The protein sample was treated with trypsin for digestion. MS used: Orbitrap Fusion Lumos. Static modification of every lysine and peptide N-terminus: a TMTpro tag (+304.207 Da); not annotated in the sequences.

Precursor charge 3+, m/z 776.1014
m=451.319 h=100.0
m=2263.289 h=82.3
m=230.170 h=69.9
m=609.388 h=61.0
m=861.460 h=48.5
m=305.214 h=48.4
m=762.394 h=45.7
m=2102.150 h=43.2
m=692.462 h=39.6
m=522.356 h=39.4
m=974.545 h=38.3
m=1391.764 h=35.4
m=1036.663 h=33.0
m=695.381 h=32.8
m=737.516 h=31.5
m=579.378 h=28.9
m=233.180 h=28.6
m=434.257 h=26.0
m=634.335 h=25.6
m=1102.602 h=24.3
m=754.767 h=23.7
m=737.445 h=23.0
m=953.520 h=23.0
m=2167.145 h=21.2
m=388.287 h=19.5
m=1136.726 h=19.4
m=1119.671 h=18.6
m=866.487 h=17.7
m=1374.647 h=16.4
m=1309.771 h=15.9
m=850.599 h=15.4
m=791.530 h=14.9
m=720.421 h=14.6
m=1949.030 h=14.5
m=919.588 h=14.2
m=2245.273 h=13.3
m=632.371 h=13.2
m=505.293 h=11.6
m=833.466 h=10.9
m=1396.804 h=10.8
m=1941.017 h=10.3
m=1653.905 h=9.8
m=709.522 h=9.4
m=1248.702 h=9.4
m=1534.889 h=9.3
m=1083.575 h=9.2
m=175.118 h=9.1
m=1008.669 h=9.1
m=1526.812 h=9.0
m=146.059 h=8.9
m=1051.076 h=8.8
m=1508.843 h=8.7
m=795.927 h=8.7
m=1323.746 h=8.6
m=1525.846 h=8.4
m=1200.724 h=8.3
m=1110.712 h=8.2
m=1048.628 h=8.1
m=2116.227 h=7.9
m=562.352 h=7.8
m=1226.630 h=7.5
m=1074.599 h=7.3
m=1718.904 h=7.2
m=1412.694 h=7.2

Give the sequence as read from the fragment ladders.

At charge 3+, a precursor m/z of 776.1014 gives a neutral mass of 2325.282 Da.

Stepping through the y ions from the C-terminus, beginning from water plus a proton (19.018):
y1 451.319: +432.301 = K(+304.21)
y2 522.356: +71.037 = A
y3 609.388: +87.032 = S
y4 737.445: +128.057 = Q
y5 866.487: +129.042 = E
y6 953.520: +87.033 = S
Interval from the last y ion to the full peptide (MH+): 1372.77 = residues left unassigned

The b series goes from the N-terminus, and its starting value is a proton (1.007):
b1 737.516: +736.509 = K(+304.21) with the terminal +304.21
b2 850.599: +113.083 = L/I
b ion 1036.663: +186.064 = tentatively W, or A + D, or E + G, order unknown

b 1036.663 plus y 953.520 differs from the neutral mass plus two protons by 337.11 = residues left unassigned

Reading, N- to C-terminus: KL(186.064 Da)(337.11 Da)SEQSAK (unresolved stretches are given as masses). L is written for L/I.

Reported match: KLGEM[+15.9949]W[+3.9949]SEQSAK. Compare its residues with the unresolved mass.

186.064: GE, 186.064 by calculation
337.11: M[+15.9949]W[+3.9949], 337.110 by calculation
The whole peptide comes to 2325.282 Da, against 2325.282 measured.

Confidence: probable, 90%
Assignments:
y(1)+: 451.319
y(3)+: 609.388
intact tag: 305.214
y(2)+: 522.356
b(4)+: 1036.663
b(1)+: 737.516
p-CH4SO+++: 754.767
y(4)+: 737.445
y(6)+: 953.520
y(5)+: 866.487
b(6)-CH4SO+: 1309.771
b(2)+: 850.599
y(4)-NH3+: 720.421
b(7)-CH4SO+: 1396.804
b(9)-CH4SO+: 1653.905
a(1)+: 709.522
a(4)+: 1008.669
b(8)-CH4SO+: 1525.846
y(8)-CH4SO+: 1226.630
y(10)-CH4SO+: 1412.694